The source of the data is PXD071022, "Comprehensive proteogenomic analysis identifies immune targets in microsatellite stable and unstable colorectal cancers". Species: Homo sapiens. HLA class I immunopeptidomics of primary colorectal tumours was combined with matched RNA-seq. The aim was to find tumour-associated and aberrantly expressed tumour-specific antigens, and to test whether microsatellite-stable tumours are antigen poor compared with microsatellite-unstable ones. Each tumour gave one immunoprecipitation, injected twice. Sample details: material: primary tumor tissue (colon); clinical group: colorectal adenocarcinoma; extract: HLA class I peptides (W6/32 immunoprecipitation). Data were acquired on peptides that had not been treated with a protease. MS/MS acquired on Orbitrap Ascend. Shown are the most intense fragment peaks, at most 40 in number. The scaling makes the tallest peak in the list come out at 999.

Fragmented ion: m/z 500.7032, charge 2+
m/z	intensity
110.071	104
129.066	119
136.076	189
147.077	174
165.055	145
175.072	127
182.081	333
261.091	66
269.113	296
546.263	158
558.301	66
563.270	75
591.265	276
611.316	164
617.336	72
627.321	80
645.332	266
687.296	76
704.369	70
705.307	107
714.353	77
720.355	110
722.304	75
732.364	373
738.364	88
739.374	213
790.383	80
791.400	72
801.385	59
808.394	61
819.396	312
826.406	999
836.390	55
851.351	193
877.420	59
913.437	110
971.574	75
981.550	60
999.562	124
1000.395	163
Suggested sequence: HQTSHMEM
Confidence: probable
Elemental formula: C39H61N13O14S2; Precursor error: +1.6 ppm; Share of listed intensity explained: 15%; Bonds covered: 3 of 7; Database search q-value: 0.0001; Residues whose order the peaks leave open: H1-H5
Interpreted peaks: Imm-H at 110.071 | y2-H2O at 261.091 | a5 at 563.270 | b5 at 591.265 | b6 at 722.304 | b7 at 851.351 | precursor at 1000.395
Apparently also in the isolation window: SSSQRVSSY/2 at m/z 500.74, with b2 at 175.072 | y1 at 182.081 | y2 at 269.113 | b5 at 546.263 | y5 at 611.316 | b6 at 645.332 | b7 at 732.364 | y6 at 739.374 | b8 at 819.396 | y7 at 826.406 | y8 at 913.437